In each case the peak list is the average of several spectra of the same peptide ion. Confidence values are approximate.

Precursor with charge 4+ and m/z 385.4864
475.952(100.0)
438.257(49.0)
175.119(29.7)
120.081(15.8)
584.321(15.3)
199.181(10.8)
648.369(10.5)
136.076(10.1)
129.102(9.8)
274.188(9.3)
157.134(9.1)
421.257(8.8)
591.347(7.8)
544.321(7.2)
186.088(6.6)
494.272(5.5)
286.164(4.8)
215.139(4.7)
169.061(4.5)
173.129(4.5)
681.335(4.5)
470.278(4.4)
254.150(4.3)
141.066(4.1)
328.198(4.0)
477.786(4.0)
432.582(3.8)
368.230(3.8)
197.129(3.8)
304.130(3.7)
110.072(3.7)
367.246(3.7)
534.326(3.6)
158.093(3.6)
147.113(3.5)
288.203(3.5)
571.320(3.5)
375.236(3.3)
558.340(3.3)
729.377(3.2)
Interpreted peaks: 175.119: y(1) +R, 438.257: y(11)^3, 475.952: y(12)^3 +L, 158.093: y(1)-NH3, 584.321: y(5)-NH3, 477.786: y(8)-NH3^2, 534.326: y(9)-NH3^2, 591.347: y(10)-NH3^2, 648.369: y(11)-NH3^2, 199.181: a(2), 197.129: internal TL-H2O, 215.139: internal TL
Putative IDs:
#1 ILNNIRTLRAQAR | very likely
Modified residues: none
Elemental formula: C65H119N25O18
Backbone bonds with an ion: 3 of 12
Protein match: DNA-binding protein H-NS (hns, P0ACF8)
Species: Escherichia coli
Order taken from the database: N3-A12

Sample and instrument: Organism of origin: Escherichia coli. MS/MS fragmentation: HCD.